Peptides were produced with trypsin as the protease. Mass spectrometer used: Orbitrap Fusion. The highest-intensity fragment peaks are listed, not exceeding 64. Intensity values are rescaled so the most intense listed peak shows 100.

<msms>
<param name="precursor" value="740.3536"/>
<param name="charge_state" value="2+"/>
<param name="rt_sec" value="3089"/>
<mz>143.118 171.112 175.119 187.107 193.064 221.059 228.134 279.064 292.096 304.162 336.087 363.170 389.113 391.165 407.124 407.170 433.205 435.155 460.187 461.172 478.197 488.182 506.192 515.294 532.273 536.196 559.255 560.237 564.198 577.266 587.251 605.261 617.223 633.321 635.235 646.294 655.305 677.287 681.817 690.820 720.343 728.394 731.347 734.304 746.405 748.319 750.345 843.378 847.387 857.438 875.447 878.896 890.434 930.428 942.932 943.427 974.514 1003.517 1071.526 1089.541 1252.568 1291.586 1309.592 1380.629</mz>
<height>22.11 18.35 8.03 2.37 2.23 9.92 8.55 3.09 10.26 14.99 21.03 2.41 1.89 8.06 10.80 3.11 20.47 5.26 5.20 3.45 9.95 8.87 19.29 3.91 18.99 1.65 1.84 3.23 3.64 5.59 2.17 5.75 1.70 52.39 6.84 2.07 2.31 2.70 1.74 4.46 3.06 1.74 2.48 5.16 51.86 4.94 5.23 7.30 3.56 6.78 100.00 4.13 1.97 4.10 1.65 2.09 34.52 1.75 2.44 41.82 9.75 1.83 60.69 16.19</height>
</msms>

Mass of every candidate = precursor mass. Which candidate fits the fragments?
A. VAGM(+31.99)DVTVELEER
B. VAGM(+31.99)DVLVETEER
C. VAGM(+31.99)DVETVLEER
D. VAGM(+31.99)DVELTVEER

Choice D (VAGM(+31.99)DVELTVEER). Matched ions (b and y): 16 for A, 16 for B, 18 for C and 21 for D.

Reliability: fairly confident
Annotation: 143.12 -> a2, 171.11 -> b2, 175.12 -> y1, 193.06 -> internal GM(+31.99)-CO, 221.06 -> internal GM(+31.99), 228.13 -> b3, 279.06 -> internal M(+31.99)D, 292.10 -> internal AGM(+31.99), 304.16 -> y2, 336.09 -> internal GM(+31.99)D, 363.17 -> a4, 391.17 -> b4, 407.12 -> internal AGM(+31.99)D, 433.21 -> y3, 435.16 -> internal GM(+31.99)DV, 478.20 -> a5, 488.18 -> b5-H2O, 506.19 -> b5, 532.27 -> y4, 577.27 -> a6, 587.25 -> b6-H2O, 605.26 -> b6, 633.32 -> y5, 646.29 -> y11-H2O++, 655.31 -> y11++, 681.82 -> y12-H2O++, 690.82 -> y12++, 728.39 -> y6-H2O, 731.35 -> prec-H2O++, 734.30 -> b7, 746.41 -> y6, 847.39 -> b8, 857.44 -> y7-H2O, 875.45 -> y7, 930.43 -> b9-H2O, 974.51 -> y8, 1071.53 -> y9-H2O, 1089.54 -> y9, 1252.57 -> y10, 1291.59 -> y11-H2O, 1309.59 -> y11, 1380.63 -> y12